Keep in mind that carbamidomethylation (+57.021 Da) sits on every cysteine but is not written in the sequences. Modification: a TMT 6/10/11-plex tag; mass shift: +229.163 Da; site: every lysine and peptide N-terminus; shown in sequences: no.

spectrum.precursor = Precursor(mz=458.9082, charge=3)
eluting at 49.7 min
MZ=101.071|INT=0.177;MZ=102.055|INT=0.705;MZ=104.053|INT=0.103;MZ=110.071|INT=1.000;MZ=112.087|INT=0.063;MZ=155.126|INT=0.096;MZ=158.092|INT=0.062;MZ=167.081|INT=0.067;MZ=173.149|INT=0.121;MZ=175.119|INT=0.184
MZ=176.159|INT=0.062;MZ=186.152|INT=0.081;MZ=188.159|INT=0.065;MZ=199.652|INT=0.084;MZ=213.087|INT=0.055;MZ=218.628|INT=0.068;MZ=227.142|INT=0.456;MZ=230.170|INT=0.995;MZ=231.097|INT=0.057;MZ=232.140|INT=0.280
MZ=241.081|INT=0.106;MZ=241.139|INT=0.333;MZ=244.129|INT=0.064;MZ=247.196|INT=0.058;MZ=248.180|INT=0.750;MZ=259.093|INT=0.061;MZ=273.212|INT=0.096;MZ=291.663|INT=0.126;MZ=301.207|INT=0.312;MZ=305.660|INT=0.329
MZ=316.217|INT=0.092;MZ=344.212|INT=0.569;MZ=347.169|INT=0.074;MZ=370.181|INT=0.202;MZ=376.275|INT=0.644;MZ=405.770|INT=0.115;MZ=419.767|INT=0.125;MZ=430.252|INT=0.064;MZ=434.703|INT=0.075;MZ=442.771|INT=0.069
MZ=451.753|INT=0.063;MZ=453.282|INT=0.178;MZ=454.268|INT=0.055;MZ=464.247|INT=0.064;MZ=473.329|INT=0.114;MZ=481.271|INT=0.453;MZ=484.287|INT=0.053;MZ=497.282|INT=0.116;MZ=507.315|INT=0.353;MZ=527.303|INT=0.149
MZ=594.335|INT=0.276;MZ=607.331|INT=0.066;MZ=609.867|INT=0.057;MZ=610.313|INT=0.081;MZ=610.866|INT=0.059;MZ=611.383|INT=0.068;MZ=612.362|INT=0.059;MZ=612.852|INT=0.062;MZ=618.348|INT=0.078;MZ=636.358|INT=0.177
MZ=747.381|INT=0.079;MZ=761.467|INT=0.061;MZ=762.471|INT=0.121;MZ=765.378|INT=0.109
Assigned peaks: 376.275 y_1 +K | 507.315 y_2 +M | 636.358 y_3 +E | 344.212 b_1 +N | 481.271 b_2 +H | 241.139 b_2++ | 610.313 b_3 +E | 305.660 b_3++ | 370.181 b_4++ +E | 434.703 b_5++ +E | 618.348 y_3-H2O | 464.247 b_2-NH3 | 316.217 a_1 | 231.097 int EE-CO | 241.081 int EE-H2O | 259.093 int EE | 102.055 immonium E | 104.053 immonium M | 110.071 immonium H | 230.170 intact tag
Best match: NHEEEMK
Confidence in the match: 80%
Alternatives: none in contention

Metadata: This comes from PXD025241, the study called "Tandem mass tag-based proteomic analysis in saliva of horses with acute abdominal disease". Species: Equus caballus. The sample: material: saliva; mixed conditions: acute abdominal disease and healthy horses with pooled internal standard. The digestion used trypsin. Instrument = Q Exactive Plus.